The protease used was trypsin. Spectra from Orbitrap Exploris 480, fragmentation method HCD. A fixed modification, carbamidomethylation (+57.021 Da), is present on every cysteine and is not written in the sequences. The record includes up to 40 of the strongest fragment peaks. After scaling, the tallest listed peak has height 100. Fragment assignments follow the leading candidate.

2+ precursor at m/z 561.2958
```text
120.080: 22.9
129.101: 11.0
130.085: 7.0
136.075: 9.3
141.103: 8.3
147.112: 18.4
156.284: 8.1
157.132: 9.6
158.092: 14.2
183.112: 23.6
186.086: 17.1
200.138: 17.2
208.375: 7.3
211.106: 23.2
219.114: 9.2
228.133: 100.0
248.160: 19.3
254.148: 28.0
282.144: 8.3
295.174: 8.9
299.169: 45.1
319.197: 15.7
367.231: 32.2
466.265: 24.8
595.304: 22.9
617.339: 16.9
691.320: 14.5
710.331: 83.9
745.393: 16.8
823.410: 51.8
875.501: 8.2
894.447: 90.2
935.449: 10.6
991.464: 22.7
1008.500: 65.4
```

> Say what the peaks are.
- 120.080: Imm-F
- 129.101: y1-H2O
- 130.085: y1-NH3
- 147.112: y1
- 158.092: NA-CO internal
- 186.086: NA internal
- 200.138: a2
- 211.106: b2-NH3
- 219.114: FA internal
- 228.133: b2
- 248.160: y2
- 282.144: b3-NH3
- 299.169: b3
- 319.197: y3
- 466.265: y4
- 595.304: y5
- 710.331: y6
- 823.410: y7
- 894.447: y8
- 991.464: y9-NH3
- 1008.500: y9

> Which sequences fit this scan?
INALDEFATK (confidence 99%)

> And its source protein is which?
Spectrin alpha chain (spc-1, Q21408), residues 540 to 549.

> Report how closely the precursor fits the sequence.
The mass error is +0.5 ppm, as the calculated m/z is 561.2955.

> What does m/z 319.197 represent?
The signal at m/z 319.197 is annotated y3: the last 3 residues (ATK), charge 1+.

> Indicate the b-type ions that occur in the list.
b2 and b3.